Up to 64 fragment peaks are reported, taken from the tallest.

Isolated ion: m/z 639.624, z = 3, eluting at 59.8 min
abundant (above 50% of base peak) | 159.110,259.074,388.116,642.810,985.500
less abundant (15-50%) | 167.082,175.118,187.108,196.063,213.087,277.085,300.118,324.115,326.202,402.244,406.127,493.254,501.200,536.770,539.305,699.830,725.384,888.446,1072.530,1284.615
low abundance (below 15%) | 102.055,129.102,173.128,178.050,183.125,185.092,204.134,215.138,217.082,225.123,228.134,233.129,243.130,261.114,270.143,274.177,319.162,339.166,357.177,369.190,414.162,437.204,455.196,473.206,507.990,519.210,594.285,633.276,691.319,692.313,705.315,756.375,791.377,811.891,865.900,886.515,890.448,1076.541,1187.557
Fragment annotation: 102.055 is a1, 167.082 is internal-SP-H2O, 175.118 is y1, 185.092 is internal-SP, 213.087 is b2-CH4SO, 228.134 is internal-LN, 259.074 is b2-H2O, 277.085 is b2, 300.118 is internal-PDS, 339.166 is internal-ELN-H2O, 357.177 is internal-ELN, 388.116 is b3-H2O, 402.244 is y3, 406.127 is b3, 414.162 is internal-NPDS, 493.254 is y7++, 501.200 is b4-H2O, 519.210 is b4, 536.770 is y8++, 539.305 is y4, 594.285 is y9++, 642.810 is y10++, 691.319 is y11-NH3++, 699.830 is y11++, 725.384 is y5, 756.375 is y12++, 811.891 is y13-H2O++, 888.446 is y6, 985.500 is y7, 1072.530 is y8, 1187.557 is y9, 1284.615 is y10
First choice: EM[+15.9949]ELNPDSPYWHQVR (99%)
Modified residues: oxidation on M2 | Molecular formula: C84H121N23O27S | Explained intensity: 69% | Cleavages seen: 12 of 14 | Residues whose order the peaks leave open: E1-M2, Q13-V14

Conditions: Digestion was done with trypsin. Measured on LTQ Orbitrap Elite.